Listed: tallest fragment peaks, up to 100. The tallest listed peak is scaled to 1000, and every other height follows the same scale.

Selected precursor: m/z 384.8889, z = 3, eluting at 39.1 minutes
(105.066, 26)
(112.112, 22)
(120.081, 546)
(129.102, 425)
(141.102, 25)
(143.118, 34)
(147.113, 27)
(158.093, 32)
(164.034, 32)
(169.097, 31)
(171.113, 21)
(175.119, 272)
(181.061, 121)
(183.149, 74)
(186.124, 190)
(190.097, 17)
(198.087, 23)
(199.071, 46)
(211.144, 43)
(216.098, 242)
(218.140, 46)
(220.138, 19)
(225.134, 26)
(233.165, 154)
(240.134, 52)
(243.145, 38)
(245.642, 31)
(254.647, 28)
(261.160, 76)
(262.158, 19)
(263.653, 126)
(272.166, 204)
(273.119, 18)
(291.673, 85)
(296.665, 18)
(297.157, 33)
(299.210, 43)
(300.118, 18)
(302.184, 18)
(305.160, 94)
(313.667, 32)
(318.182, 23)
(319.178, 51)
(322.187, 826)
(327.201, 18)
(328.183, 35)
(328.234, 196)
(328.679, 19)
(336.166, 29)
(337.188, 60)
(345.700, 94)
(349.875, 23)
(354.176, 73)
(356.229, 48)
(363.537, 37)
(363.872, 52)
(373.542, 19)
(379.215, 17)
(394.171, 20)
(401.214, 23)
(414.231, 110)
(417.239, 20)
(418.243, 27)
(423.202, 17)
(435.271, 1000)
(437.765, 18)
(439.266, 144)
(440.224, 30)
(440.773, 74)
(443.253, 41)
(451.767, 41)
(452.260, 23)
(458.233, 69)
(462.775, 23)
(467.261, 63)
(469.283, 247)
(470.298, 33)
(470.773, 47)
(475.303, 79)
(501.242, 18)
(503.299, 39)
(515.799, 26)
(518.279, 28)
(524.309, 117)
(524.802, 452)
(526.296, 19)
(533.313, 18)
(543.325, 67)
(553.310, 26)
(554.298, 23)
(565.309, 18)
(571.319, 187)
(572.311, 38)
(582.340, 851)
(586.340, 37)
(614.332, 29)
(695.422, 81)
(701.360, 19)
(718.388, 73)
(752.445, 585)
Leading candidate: SQGKGIFLFR (prob. 0.99)
Modifications: none | Precursor mass error: -0.2 ppm | Intensity explained: 68% | Neutral mass: 1151.645 Da
Interpreted peaks: [(120.08, "F immonium"), (143.12, "int. GI-CO"), (158.09, "y1-NH3"), (171.11, "int. GI"), (175.12, "y1"), (186.12, "int. GK"), (198.09, "b2-H2O"), (199.07, "b2-NH3"), (216.10, "b2"), (218.14, "y3++"), (233.17, "int. IF-CO"), (243.15, "int. GKG"), (261.16, "int. IF"), (273.12, "b3"), (291.67, "y4++"), (299.21, "int. KGI"), (305.16, "y2-NH3"), (318.18, "int. GIF"), (322.19, "y2"), (356.23, "int. GKGI"), (379.22, "precursor-NH3+++"), (401.21, "b4"), (418.24, "y3-NH3"), (435.27, "y3"), (440.22, "b5-H2O"), (440.77, "y7++"), (458.23, "b5"), (469.28, "y8++"), (524.80, "y9-NH3++"), (533.31, "y9++"), (543.33, "a6"), (553.31, "b6-H2O"), (554.30, "b6-NH3"), (565.31, "y4-NH3"), (571.32, "b6"), (582.34, "y4"), (695.42, "y5"), (701.36, "b7-NH3"), (718.39, "b7"), (752.45, "y6")]

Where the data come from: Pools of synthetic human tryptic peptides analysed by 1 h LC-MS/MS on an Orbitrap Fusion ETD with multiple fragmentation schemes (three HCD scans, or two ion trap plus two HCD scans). Sample details: run type: standard. Fragmented using HCD. Sample: chemically synthesised peptides.